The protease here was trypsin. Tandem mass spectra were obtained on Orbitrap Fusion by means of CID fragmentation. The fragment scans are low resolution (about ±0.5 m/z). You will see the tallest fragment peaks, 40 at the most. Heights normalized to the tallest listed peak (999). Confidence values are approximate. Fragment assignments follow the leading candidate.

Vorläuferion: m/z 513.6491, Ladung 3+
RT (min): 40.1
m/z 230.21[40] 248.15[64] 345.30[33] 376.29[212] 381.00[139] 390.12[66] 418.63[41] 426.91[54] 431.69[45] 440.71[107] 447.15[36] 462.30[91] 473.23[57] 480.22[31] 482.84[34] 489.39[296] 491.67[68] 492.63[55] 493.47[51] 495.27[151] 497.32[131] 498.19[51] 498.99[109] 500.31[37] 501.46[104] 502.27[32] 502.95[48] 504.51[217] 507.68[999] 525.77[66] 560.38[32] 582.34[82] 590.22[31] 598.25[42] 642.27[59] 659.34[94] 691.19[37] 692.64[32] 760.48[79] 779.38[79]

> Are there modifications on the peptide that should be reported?
Yes. Modification list: a TMT 6/10/11-plex tag on the N-terminus, acetylation on K7 and a TMT 6/10/11-plex tag on K9.

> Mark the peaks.
345.30 is b1, 376.29 is y1, 381.00 is y4++, 489.39 is y2, 507.68 is prec-H2O+++, 525.77 is b7++, 582.34 is b8++, 642.27 is b4, 659.34 is y3, 760.48 is y4, 779.38 is b5

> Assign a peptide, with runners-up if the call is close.
(+229.16)-DLPSHTK(+42.01)IK(+229.16)
Probability correct: 0.99
Runners-up: none

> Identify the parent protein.
Spliceosome-associated protein CWC15 homolog (CWC15, Q9P013), residues 34 to 42.

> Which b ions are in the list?
b1, b4, b5, b7 and b8.

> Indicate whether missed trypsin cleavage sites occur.
None.